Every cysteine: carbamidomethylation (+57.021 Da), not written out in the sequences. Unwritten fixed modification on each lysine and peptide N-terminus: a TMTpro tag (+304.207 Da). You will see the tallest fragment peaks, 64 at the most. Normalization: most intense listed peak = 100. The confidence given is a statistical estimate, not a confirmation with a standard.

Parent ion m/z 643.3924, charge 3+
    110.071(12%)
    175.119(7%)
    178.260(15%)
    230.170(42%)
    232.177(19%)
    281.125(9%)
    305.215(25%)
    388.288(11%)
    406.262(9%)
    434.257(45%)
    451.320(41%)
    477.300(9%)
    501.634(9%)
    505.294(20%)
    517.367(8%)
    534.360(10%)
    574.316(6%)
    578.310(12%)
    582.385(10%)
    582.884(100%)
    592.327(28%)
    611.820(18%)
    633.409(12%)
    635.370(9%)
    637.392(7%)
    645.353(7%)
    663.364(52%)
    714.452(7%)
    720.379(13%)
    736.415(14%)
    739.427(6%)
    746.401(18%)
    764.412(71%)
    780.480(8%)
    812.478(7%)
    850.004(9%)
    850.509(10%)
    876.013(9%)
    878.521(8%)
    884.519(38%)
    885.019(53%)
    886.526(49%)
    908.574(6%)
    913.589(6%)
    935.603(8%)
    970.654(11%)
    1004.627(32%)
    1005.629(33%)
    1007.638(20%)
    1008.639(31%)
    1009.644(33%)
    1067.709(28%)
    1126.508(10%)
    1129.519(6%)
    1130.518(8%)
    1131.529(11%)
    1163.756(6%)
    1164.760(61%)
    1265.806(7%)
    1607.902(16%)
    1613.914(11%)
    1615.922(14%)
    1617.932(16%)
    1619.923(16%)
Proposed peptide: EASATPPSKK
Est. probability: 99%
Formula: C67[13C]21H149N15[15N]6O25 | Calculated mass: 1927.1560 Da | Bond coverage: 8 of 9 | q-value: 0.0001 | Protein match: Nascent polypeptide-associated complex subunit alpha, muscle-specific form (Naca, P70670) | Protein's organism: Mus musculus | Order not shown by the fragments: S8-K9
Annotation: y5^2+ at 582.884, b5 at 764.412, y5 at 1164.760, b4 at 663.364, b1 at 434.257, y1 at 451.320, y4 at 1067.709, b3 at 592.327, cleaved tag at 305.215, b2 at 505.294, b5-H2O at 746.401, a5 at 736.415, y6^2+ at 633.409, y3 at 970.654, y4^2+ at 534.360, a2 at 477.300, a4 at 635.370, a1 at 406.262, int(PPSK) at 714.452, b4-H2O at 645.353, y6 at 1265.806, parent-H2O^3+ at 637.392, b3-H2O at 574.316, b9^2+ at 739.427

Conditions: The biological source of the sample is Mus musculus. The sample: material: heart. Peptides were produced with trypsin as the protease. Instrument = Orbitrap Fusion Lumos; fragmentation = HCD.